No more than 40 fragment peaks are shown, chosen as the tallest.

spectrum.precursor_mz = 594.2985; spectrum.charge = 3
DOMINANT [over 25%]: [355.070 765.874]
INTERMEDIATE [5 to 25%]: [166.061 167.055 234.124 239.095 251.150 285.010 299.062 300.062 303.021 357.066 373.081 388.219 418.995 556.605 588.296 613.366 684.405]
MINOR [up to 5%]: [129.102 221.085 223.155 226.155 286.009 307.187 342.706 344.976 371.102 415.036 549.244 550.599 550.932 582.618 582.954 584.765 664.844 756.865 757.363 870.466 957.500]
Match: LHSDKNESGEAPKPGSK 90%
Modifications: none | Elemental formula: C74H121N23O28 | Cleavages seen: 8 of 16 | Organism: Drosophila melanogaster
Ion assignments: 765.874 y15^2+ | 556.605 y16^3+ | 251.150 b2 | 588.296 p-H2O^3+ | 613.366 y6 | 388.219 y4 | 684.405 y7 | 223.155 a2 | 870.466 y9 | 757.363 y15-NH3^2+ | 549.244 b10^2+ | 129.102 y1-H2O | 957.500 y10 | 584.765 b11^2+ | 756.865 y15-H2O^2+ | 342.706 y7^2+ | 664.844 y13^2+ | 307.187 y6^2+

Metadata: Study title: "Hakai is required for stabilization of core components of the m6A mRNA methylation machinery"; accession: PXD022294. The sample under study is from Drosophila melanogaster. The sample: strain: S2R+; material: cells; genotype: control knockdown (lacZ dsRNA). Peptides were produced with trypsin as the protease. Fragmentation was carried out by HCD, with Q Exactive Plus as the instrument.